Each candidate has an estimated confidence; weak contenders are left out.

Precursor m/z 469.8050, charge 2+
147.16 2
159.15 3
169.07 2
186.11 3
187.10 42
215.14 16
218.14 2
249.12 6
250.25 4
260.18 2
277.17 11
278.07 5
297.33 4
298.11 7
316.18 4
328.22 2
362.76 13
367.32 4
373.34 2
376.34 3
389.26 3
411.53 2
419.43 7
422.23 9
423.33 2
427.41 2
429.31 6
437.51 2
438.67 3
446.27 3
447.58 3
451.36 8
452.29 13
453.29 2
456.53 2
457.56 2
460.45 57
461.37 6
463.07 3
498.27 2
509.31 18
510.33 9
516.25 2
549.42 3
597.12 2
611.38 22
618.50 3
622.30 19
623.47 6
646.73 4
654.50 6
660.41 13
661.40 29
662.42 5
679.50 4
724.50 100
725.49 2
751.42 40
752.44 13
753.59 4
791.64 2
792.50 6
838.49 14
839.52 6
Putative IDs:
#1 TIITHILK, 99%
Modified residues: none; Elemental formula: C44H79N11O11; Theoretical neutral mass: 937.5961 Da; Share of listed intensity explained: 53%; Bonds covered: 6 of 7; Protein match: D-3-phosphoglycerate dehydrogenase (serA, A0A0H3KDB7); Location: 372-379; Neutral mass: 937.595 Da; Order not fixed by the main ion series: T1-I2
Interpreted peaks:
y1	147.16
a2	187.10
b2	215.14
y2	260.18
b3	328.22
y6^2+	362.76
y3	373.34
b4	429.31
parent-H2O^2+	460.45
y4	510.33
y5	611.38
b6-H2O	661.40
b6-H2O iso1	662.42
b6	679.50
y6	724.50
y6 iso1	725.49
b7	792.50

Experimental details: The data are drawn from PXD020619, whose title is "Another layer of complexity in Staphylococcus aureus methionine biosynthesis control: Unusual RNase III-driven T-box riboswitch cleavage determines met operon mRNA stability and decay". Source organism: Staphylococcus aureus subsp. aureus str. Newman. Sample details: strain: Newman; material: cells; medium: chemically defined medium without methionine; treatment: methionine addition after methionine deprivation; dose: 10 mM methionine; time: 60 min after methionine addition; method: Orbitrap Elite, label-free. Enzyme: trypsin. Fragmentation | CID. Fragment m/z values are accurate only to about 0.5.